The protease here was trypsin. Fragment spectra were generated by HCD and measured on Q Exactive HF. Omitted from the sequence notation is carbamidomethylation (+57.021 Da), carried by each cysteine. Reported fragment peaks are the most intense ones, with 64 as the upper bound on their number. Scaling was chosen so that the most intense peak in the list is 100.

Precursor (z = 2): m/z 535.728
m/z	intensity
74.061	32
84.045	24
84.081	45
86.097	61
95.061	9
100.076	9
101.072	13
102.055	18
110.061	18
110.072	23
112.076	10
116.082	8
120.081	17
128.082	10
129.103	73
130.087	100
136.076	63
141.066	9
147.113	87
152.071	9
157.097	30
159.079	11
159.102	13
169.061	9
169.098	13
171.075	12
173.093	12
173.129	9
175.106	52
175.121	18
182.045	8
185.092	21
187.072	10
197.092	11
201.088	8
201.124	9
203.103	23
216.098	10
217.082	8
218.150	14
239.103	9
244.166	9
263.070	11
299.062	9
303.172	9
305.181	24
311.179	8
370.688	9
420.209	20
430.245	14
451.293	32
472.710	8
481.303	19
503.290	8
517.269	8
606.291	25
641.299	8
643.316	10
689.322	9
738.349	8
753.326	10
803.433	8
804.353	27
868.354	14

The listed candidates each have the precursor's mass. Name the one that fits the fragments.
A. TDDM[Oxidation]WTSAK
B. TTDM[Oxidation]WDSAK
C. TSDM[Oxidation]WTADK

The answer is B. Series b and y, matched ions: 4 for A, 8 for B and 1 for C.

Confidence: very high, 99%
Fragment annotation:
130.087,y(1)-NH3
147.113,y(1)
129.103,y(1)-H2O
175.106,a(2)
84.081,imm K-NH3
74.061,a(1)
804.353,y(7)-CH4SO
606.291,y(5)
305.181,y(3)
203.103,b(2)
185.092,b(2)-H2O
420.209,y(4)
868.354,y(7)
218.150,y(2)
753.326,y(6)
201.124,y(2)-NH3
689.322,y(6)-CH4SO